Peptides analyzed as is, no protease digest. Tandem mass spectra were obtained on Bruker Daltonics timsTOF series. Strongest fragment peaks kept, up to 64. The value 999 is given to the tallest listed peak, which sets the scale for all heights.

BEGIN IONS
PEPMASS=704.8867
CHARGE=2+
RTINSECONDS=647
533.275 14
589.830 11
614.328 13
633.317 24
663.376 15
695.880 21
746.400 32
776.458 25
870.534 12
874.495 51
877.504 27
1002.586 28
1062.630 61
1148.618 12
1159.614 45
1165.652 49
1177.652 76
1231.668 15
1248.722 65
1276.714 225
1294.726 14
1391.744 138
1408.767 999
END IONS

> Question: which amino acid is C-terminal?
The residue is asparagine (N).

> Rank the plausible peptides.
SGVYKKLTGKDVN, probability 99%

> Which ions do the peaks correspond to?
y6 at 633.317; b6 at 663.376; precursor-H2O(2+) at 695.880; y7 at 746.400; b7 at 776.458; y8 at 874.495; b8 at 877.504; y9 at 1002.586; b10 at 1062.630; y10-NH3 at 1148.618; y10 at 1165.652; b11 at 1177.652; a12 at 1248.722; b12 at 1276.714; precursor at 1408.767

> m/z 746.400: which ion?
At m/z 746.400: y7, corresponding to the last 7 residues (LTGKDVN), charge 1+.

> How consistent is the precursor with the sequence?
From the calculated m/z, 704.8934, an error of -9.5 ppm follows.